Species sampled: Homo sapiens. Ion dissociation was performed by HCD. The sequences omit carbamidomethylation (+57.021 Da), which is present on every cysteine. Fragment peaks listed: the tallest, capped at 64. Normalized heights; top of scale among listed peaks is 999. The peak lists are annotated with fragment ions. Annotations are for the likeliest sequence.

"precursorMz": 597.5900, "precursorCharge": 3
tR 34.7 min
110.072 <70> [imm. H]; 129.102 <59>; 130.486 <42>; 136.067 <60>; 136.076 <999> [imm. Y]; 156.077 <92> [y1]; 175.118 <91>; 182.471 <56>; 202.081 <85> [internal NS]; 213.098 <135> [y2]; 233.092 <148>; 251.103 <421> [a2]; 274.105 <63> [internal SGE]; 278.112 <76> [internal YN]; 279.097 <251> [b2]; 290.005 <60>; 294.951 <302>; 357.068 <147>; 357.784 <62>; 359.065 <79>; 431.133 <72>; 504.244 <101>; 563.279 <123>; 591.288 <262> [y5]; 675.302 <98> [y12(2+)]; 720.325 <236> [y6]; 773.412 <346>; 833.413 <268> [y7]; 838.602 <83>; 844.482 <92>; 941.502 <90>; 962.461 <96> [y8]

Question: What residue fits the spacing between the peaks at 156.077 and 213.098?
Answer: Difference 57.021, in line with glycine (G) (residue mass 57.021).

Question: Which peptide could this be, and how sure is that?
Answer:
#1 YDYNSGEELESYKGH (confidence 0.99)

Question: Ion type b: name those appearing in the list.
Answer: b2.

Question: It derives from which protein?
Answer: Serine-threonine kinase receptor-associated protein (STRAP, Q9Y3F4), residues 250 to 264.